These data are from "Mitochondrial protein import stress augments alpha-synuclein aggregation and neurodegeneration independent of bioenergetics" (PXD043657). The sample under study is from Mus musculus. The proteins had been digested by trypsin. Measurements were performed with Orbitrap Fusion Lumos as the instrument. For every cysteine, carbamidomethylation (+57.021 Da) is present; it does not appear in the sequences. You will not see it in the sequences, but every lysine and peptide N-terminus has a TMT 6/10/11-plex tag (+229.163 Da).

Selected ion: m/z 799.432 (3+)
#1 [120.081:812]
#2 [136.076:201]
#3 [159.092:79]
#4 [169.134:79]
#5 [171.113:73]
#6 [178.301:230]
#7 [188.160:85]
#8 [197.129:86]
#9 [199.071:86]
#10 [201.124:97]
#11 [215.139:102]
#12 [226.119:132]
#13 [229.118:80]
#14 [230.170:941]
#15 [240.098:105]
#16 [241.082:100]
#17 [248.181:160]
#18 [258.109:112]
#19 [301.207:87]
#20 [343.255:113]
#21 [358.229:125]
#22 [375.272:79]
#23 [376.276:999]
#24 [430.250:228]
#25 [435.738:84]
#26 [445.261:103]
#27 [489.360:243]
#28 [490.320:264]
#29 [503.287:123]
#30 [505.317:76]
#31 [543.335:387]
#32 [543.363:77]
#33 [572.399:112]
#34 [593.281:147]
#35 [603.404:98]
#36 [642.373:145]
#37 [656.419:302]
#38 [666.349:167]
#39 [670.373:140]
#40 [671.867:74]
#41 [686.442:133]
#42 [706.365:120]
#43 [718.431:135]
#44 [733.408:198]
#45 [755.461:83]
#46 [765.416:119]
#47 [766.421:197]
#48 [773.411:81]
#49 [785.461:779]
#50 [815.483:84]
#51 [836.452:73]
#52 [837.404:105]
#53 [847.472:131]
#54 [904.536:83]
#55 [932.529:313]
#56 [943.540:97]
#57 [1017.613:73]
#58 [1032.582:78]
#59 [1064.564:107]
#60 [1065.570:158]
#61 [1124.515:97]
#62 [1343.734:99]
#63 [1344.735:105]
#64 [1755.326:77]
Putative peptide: AELLEFLESQQENM[Oxidation]IK
Match probability: 99%
Modifications: oxidation on M14; Formula: C100[13C]8H176N22[15N]2O34S; Matched intensity: 53%; Protein match: DnaJ heat shock protein family (Hsp40) member C13 (Dnajc13, D4AFX7); Protein positions: 1655-1670; Taxon: Mus musculus; Neutral mass: 2395.274 Da
Peak assignments:
#1 [120.081:812] = imm. F
#2 [136.076:201] = unassigned
#3 [159.092:79] = unassigned
#4 [169.134:79] = unassigned
#5 [171.113:73] = unassigned
#6 [178.301:230] = unassigned
#7 [188.160:85] = unassigned
#8 [197.129:86] = unassigned
#9 [199.071:86] = unassigned
#10 [201.124:97] = unassigned
#11 [215.139:102] = unassigned
#12 [226.119:132] = unassigned
#13 [229.118:80] = unassigned
#14 [230.170:941] = tag ion
#15 [240.098:105] = unassigned
#16 [241.082:100] = unassigned
#17 [248.181:160] = unassigned
#18 [258.109:112] = unassigned
#19 [301.207:87] = b1
#20 [343.255:113] = unassigned
#21 [358.229:125] = unassigned
#22 [375.272:79] = unassigned
#23 [376.276:999] = y1
#24 [430.250:228] = b2
#25 [435.738:84] = unassigned
#26 [445.261:103] = unassigned
#27 [489.360:243] = y2
#28 [490.320:264] = unassigned
#29 [503.287:123] = int(LLEF)
#30 [505.317:76] = unassigned
#31 [543.335:387] = b3
#32 [543.363:77] = unassigned
#33 [572.399:112] = y3-64
#34 [593.281:147] = unassigned
#35 [603.404:98] = unassigned
#36 [642.373:145] = unassigned
#37 [656.419:302] = b4
#38 [666.349:167] = unassigned
#39 [670.373:140] = unassigned
#40 [671.867:74] = unassigned
#41 [686.442:133] = y4-64
#42 [706.365:120] = unassigned
#43 [718.431:135] = unassigned
#44 [733.408:198] = y4-17
#45 [755.461:83] = unassigned
#46 [765.416:119] = unassigned
#47 [766.421:197] = unassigned
#48 [773.411:81] = unassigned
#49 [785.461:779] = b5
#50 [815.483:84] = y5-64
#51 [836.452:73] = unassigned
#52 [837.404:105] = unassigned
#53 [847.472:131] = unassigned
#54 [904.536:83] = a6
#55 [932.529:313] = b6
#56 [943.540:97] = y6-64
#57 [1017.613:73] = unassigned
#58 [1032.582:78] = unassigned
#59 [1064.564:107] = unassigned
#60 [1065.570:158] = unassigned
#61 [1124.515:97] = unassigned
#62 [1343.734:99] = unassigned
#63 [1344.735:105] = unassigned
#64 [1755.326:77] = unassigned
Likely co-fragmented peptide: M[Oxidation]TDIMTEGITIVEDINK (3+), giving y2 490.320, b3 593.281, y3 603.404, b4 706.365, y4 718.431, b5 837.404, y5 847.472, b8 1124.515